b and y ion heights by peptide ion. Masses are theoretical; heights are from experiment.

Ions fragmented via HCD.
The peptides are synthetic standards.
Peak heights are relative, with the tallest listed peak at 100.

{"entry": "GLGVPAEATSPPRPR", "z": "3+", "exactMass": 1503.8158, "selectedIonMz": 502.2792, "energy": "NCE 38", "data": [[171.113, 49, "b2"], [175.119, 14, "y1"], [228.134, 64, "b3"], [272.172, 13, "y2"], [311.693, 9, "y5++"], [327.203, 2, "b4"], [355.209, 5, "y6++"], [405.733, 5, "y7++"], [441.251, 22, "y8++"], [505.773, 18, "y9++"], [525.326, 4, "y4"], [541.291, 31, "y10++"], [589.817, 100, "y11++"], [622.378, 29, "y5"], [639.352, 2, "y12++"], [667.862, 10, "y13++"], [709.410, 15, "y6"], [810.458, 12, "y7"], [881.495, 12, "y8"], [1010.538, 5, "y9"], [1081.575, 9, "y10"]]}

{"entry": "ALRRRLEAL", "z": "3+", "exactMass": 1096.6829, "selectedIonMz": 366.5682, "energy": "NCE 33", "data": [[132.102, 100, "y1"], [185.128, 14, "b2"], [203.139, 21, "y2"], [327.220, 29, "b5++"], [383.762, 14, "b6++"], [448.283, 64, "b7++"], [457.288, 43, "y7++"], [483.801, 14, "b8++"], [497.331, 7, "b4"]]}

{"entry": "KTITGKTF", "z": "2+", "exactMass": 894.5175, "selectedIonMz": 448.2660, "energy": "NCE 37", "data": [[166.086, 100, "y1"], [230.150, 29, "b2"], [267.134, 79, "y2"], [343.234, 14, "b3"], [395.229, 50, "y3"], [444.282, 14, "b4"], [452.250, 57, "y4"], [501.303, 50, "b5"], [553.298, 64, "y5"], [629.398, 29, "b6"], [666.382, 36, "y6"], [767.430, 21, "y7"]]}

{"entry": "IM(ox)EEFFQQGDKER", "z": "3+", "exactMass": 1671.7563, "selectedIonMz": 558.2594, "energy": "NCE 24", "data": [[175.119, 2, "y1"], [261.127, 13, "b2"], [390.169, 4, "b3"], [432.257, 2, "y3"], [504.249, 6, "y8++"], [519.212, 2, "b4"], [577.783, 13, "y9++"], [604.305, 6, "y5"], [642.304, 15, "y10++"], [666.280, 4, "b5"], [706.826, 100, "y11++"], [732.363, 6, "y6"], [780.343, 50, "y12++"]]}

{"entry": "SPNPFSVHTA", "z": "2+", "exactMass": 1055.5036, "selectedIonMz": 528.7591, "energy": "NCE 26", "data": [[185.092, 35, "b2"], [191.103, 13, "y2"], [299.135, 11, "b3"], [328.162, 17, "y3"], [379.695, 21, "y7++"], [427.230, 5, "y4"], [433.711, 16, "b8++"], [436.717, 21, "y8++"], [484.235, 13, "b9++"], [485.243, 30, "y9++"], [514.262, 15, "y5"], [661.330, 10, "y6"], [729.357, 4, "b7"], [758.383, 100, "y7"], [866.416, 5, "b8"], [872.426, 35, "y8"]]}

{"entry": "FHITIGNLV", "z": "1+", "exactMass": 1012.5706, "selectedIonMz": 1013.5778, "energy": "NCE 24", "data": [[285.135, 13, "b2"], [398.219, 22, "b3"], [499.266, 28, "b4"], [612.350, 42, "b5"], [616.366, 18, "y6"], [669.372, 15, "b6"], [729.451, 13, "y7"], [783.415, 36, "b7"], [896.499, 100, "b8"]]}

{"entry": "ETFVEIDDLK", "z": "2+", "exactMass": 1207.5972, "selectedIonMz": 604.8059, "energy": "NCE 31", "data": [[147.113, 9, "y1"], [231.098, 11, "b2"], [260.197, 25, "y2"], [375.224, 11, "y3"], [378.166, 6, "b3"], [477.234, 1, "b4"], [490.251, 22, "y4"], [603.335, 42, "y5"], [732.377, 100, "y6"], [831.446, 51, "y7"], [978.514, 37, "y8"], [1079.562, 3, "y9"]]}

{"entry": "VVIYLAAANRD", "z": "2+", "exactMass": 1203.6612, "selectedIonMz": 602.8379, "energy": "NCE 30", "data": [[134.045, 31, "y1"], [199.144, 81, "b2"], [290.146, 2, "y2"], [312.228, 39, "b3"], [365.696, 2, "y7++"], [404.189, 11, "y3"], [475.226, 21, "y4"], [475.292, 16, "b4"], [546.263, 50, "y5"], [588.376, 3, "b5"], [617.300, 100, "y6"], [730.384, 71, "y7"], [893.448, 75, "y8"], [1006.532, 48, "y9"], [1105.600, 7, "y10"]]}

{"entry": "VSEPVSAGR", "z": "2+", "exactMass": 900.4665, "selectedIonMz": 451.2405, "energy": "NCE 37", "data": [[175.119, 20, "y1"], [187.108, 10, "b2"], [232.140, 6, "y2"], [293.669, 15, "y6++"], [303.178, 8, "y3"], [390.210, 56, "y4"], [489.278, 26, "y5"], [586.331, 100, "y6"], [715.373, 12, "y7"], [802.405, 24, "y8"]]}

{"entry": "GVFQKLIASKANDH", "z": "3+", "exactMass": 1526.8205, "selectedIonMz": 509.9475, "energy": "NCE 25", "data": [[156.077, 20, "y1"], [157.097, 20, "b2"], [336.159, 10, "y6++"], [371.678, 20, "y7++"], [456.184, 20, "y4"], [548.809, 20, "y10++"], [612.838, 20, "y11++"], [671.311, 20, "y6"], [673.403, 20, "b6"], [686.373, 100, "y12++"], [686.883, 90, "b13++"], [742.348, 20, "y7"]]}

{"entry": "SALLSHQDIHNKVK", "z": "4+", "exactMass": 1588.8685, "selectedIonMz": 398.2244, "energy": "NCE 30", "data": [[147.113, 58, "y1"], [159.076, 74, "b2"], [246.181, 26, "y2"], [272.160, 5, "b3"], [285.168, 5, "y7+++"], [313.193, 30, "y5++"], [368.193, 2, "b10+++"], [369.735, 42, "y6++"], [373.540, 12, "y9+++"], [374.276, 21, "y3"], [402.551, 28, "y10+++"], [440.246, 28, "y11+++"], [472.277, 5, "b5"], [477.940, 12, "y12+++"], [488.319, 35, "y4"], [491.277, 12, "y8++"], [559.807, 53, "y9++"], [603.323, 100, "y10++"], [625.378, 30, "y5"], [659.865, 42, "y11++"], [738.462, 9, "y6"], [853.489, 19, "y7"], [981.548, 26, "y8"]]}

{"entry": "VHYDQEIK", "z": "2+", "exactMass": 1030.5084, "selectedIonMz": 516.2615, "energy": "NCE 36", "data": [[147.113, 43, "y1"], [237.135, 100, "b2"], [260.197, 40, "y2"], [322.145, 1, "b5++"], [389.239, 6, "y3"], [400.198, 17, "b3"], [466.727, 61, "y7++"], [515.225, 7, "b4"], [517.298, 15, "y4"], [632.325, 20, "y5"], [643.283, 13, "b5"], [772.326, 15, "b6"], [795.388, 65, "y6"], [932.447, 6, "y7"]]}

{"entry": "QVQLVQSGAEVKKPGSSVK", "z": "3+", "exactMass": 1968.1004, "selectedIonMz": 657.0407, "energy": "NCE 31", "data": [[147.113, 22, "y1"], [228.134, 33, "b2"], [356.193, 14, "b3"], [465.293, 6, "y9++"], [469.277, 6, "b4"], [574.320, 36, "y6"], [593.843, 17, "y12++"], [637.359, 44, "y13++"], [701.388, 83, "y14++"], [702.414, 31, "y7"], [750.923, 100, "y15++"], [807.465, 69, "y16++"], [830.509, 11, "y8"], [871.494, 58, "y17++"], [921.028, 8, "y18++"], [929.578, 11, "y9"], [1058.620, 8, "y10"], [1186.679, 8, "y12"], [1273.711, 8, "y13"]]}

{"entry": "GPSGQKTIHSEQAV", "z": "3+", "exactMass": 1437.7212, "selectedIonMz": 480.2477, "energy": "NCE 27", "data": [[118.086, 36, "y1"], [155.081, 4, "b2"], [189.123, 12, "y2"], [242.114, 3, "b3"], [427.194, 2, "b5"], [453.743, 3, "b9++"], [497.259, 5, "b10++"], [555.289, 1, "b6"], [561.781, 24, "b11++"], [570.804, 12, "y10++"], [625.810, 100, "b12++"], [642.831, 3, "y12++"], [661.328, 96, "b13++"], [769.420, 2, "b8"], [906.479, 4, "b9"]]}